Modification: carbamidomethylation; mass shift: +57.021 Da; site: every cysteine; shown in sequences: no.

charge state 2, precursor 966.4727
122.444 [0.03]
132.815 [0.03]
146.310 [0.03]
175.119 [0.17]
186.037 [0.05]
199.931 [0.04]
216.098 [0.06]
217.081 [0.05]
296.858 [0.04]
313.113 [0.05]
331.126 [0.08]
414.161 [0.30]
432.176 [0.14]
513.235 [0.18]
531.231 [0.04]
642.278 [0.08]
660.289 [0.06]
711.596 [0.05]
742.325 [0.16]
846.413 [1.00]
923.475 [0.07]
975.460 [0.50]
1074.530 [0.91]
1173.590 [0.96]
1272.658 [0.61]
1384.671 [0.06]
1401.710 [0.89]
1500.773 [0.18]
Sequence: TDNTVEVVVEPCVVSER
Confidence in the match: 99%
Precursor mass error: +0.1 ppm
Backbone bonds with an ion: 10 of 16
Protein: Nesprin-1-like isoform X1 (LOC113497210, A0A7E5VVT2)
Residues: 7987-8003
Neutral mass: 1930.931 Da
Matched peaks: [(175.119, "y1"), (216.098, "int. NT"), (217.081, "b2"), (313.113, "b3-18"), (331.126, "b3"), (414.161, "b4-18"), (432.176, "b4"), (513.235, "b5-18"), (531.231, "b5"), (642.278, "b6-18"), (660.289, "b6"), (742.325, "b7-17"), (846.413, "y7"), (975.460, "y8"), (1074.530, "y9"), (1173.590, "y10"), (1272.658, "y11"), (1384.671, "y12-17"), (1401.710, "y12"), (1500.773, "y13")]

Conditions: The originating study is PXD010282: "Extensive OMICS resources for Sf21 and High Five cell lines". The study covers Spodoptera frugiperda and Trichoplusia ni. Conditions of this sample: strain: High Five; material: cells; extract: tryptic peptides, high pH reversed-phase prefractionated; method: MaxQuant Andromeda peak list, HCD FTMS. Digestion was done with trypsin. Processing: isotope clusters collapsed and converted to charge 1; other peaks left as measured.